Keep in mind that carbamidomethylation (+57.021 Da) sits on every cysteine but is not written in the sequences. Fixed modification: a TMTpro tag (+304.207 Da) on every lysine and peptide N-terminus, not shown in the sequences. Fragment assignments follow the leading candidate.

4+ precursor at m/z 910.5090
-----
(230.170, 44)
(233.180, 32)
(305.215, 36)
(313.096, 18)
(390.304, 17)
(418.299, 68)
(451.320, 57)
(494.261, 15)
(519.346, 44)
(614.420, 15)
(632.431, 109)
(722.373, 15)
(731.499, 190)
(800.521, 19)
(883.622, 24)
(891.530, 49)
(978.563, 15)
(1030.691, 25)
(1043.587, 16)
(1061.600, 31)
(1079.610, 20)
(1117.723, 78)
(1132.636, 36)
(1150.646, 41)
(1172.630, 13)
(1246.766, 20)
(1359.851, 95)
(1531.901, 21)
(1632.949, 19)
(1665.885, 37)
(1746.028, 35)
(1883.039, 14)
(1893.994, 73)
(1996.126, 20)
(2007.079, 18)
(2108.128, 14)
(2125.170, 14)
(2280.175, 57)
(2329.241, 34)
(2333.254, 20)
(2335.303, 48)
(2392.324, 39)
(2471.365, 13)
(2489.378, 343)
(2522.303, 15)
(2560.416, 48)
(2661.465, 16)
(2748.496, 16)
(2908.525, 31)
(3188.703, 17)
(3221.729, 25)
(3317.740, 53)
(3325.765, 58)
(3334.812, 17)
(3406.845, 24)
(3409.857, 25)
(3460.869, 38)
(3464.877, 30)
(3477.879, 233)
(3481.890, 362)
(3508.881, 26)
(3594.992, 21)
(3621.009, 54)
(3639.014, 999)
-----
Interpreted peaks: 305.215 [intact tag], 390.304 [a1], 418.299 [b1], 451.320 [y1], 519.346 [b2], 614.420 [b3-18], 632.431 [b3], 731.499 [b4], 883.622 [y2], 891.530 [b5], 978.563 [b6], 1030.691 [y3], 1061.600 [b7-18], 1079.610 [b7], 1117.723 [y4], 1132.636 [b8-18], 1150.646 [b8], 1246.766 [y5], 1359.851 [y6], 1531.901 [y8], 1632.949 [y9], 1665.885 [b13], 1746.028 [y10], 1893.994 [b15], 2007.079 [b16], 2108.128 [b17], 2125.170 [y13], 2280.175 [b19], 2335.303 [y15], 2392.324 [y16], 2471.365 [y17-18], 2489.378 [y17], 2522.303 [b21], 2560.416 [y18], 2661.465 [y19], 2748.496 [y20], 2908.525 [y21], 3188.703 [b24], 3221.729 [y24], 3639.014 [precursor]
Sequences that fit:
  LTLVCSTAPGPLELDLTGDLESFKK with a sodium ion in place of a proton (+21.982 Da); the site is not settled	90%
Organism: Rattus norvegicus | Measured neutral mass: 3638.007 Da

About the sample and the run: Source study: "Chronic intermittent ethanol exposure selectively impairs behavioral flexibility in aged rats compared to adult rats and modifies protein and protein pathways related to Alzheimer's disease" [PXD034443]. The material is from Rattus norvegicus. Sample conditions: material: hippocampus; time: aged (70 weeks old at start); tmt mix: ethanol gavage and water gavage rats; fraction: 11. enzyme=trypsin. Note that the instrument was Q Exactive HF.